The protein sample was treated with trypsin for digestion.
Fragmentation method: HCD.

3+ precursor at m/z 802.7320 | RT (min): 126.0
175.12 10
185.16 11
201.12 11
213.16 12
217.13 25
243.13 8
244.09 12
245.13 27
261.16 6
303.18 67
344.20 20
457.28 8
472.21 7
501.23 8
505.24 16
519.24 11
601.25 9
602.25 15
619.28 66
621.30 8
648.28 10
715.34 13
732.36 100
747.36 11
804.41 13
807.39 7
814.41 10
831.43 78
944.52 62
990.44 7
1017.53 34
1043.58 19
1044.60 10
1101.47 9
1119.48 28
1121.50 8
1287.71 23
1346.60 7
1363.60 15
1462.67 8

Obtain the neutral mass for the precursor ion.
In daltons, 2405.174, from (m/z − 1.00728) × 3.

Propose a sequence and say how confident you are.
1) TSSSGVEVNEEPFVLVINSDQR (0.99)

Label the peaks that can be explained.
{"175.12": "y1", "185.16": "int(VL-CO)", "213.16": "int(VL)", "217.13": "int(PF-CO)", "244.09": "int(NE)", "245.13": "int(PF)", "303.18": "y2", "344.20": "int(PFV)", "457.28": "int(PFVL)", "472.21": "int(EVNE)", "501.23": "b6-H2O", "505.24": "y4", "519.24": "b6", "602.25": "y5-NH3", "619.28": "y5", "648.28": "b7", "715.34": "y6-NH3", "732.36": "y6", "747.36": "b8", "814.41": "y7-NH3", "831.43": "y7", "944.52": "y8", "990.44": "b10", "1043.58": "y9", "1101.47": "b11-H2O", "1119.48": "b11", "1287.71": "y11", "1363.60": "b13", "1462.67": "b14"}